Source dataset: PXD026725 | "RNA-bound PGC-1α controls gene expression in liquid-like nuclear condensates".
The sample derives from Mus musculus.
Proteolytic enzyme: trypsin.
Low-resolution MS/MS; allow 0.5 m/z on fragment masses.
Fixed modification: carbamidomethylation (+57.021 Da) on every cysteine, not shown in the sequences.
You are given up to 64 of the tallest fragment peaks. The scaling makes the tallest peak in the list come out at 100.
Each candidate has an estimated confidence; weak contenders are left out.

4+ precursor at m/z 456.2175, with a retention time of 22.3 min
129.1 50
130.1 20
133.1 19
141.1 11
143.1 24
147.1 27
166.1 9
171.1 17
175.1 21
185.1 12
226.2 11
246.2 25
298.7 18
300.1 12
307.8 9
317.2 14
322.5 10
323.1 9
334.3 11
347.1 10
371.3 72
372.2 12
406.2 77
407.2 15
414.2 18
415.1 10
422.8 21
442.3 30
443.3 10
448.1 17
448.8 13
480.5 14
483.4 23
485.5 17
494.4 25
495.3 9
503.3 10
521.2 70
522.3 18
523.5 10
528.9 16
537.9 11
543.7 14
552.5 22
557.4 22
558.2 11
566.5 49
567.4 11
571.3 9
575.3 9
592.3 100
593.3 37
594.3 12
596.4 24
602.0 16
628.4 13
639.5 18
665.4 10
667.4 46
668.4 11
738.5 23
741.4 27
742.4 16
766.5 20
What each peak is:
175.1 → y1
246.2 → y2
406.2 → y3
407.2 → y3+i
414.2 → b7^2
494.4 → b8^2
521.2 → y4
522.3 → y4+i
537.9 → b9^2
566.5 → b10^2
592.3 → y5
593.3 → y5+i
639.5 → y12^2
Sequences that fit:
1. KYRPPQGCSGVADCAR: high, 99%
Modified residues: only the fixed ones; Calculated monoisotopic mass: 1820.8410 Da; Mass error: -0.1 ppm; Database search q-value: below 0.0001; Source protein: Pre-B-cell leukemia transcription factor-interacting protein 1 (Pbxip1, Q3TVI8); Residues: 577-592; Protein's organism: Mus musculus; Stretches of unproven order: K1-P4, P5-G7